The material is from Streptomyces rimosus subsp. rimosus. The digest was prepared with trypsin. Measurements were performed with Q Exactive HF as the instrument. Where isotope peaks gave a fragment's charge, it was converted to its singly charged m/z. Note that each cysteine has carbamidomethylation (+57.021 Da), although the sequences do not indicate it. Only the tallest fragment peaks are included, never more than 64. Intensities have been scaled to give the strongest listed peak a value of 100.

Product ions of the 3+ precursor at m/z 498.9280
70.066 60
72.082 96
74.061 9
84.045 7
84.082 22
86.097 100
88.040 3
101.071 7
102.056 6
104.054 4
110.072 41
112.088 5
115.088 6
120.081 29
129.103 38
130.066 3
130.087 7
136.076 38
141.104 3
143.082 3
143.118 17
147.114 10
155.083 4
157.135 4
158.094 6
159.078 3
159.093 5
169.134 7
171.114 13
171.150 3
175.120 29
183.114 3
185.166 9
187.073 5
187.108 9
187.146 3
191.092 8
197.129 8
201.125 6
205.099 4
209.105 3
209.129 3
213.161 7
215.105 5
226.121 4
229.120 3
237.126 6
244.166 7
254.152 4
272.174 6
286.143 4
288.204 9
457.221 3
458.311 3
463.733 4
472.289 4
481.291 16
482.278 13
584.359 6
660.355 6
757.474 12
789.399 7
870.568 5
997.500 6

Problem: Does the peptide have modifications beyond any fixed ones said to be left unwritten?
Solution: None to report.

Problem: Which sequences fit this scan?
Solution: VADVIAHEWGELR 99%

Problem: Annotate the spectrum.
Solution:
  175.120 y1
  288.204 y2
  209.129 y3^2
  660.355 y5
  789.399 y6
  463.733 y7^2
  997.500 y8
  171.114 b2
  286.143 b3
  158.094 y1-NH3
  143.118 a2
  159.078 internal AD-CO
  185.166 internal VI-CO
  187.073 internal AD
  187.108 internal DV-CO
  209.105 internal AH
  213.161 internal VI
  215.105 internal DV
  72.082 Imm-V
  84.045 Imm-E-H2O
  86.097 Imm-L/I
  88.040 Imm-D
  102.056 Imm-E
  110.072 Imm-H
  112.088 Imm-R-NH3
  159.093 Imm-W

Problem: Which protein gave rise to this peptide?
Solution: Kynureninase (kynU, A0ABY3Z4V7), residues 49 to 61.

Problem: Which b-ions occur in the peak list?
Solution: b2 and b3.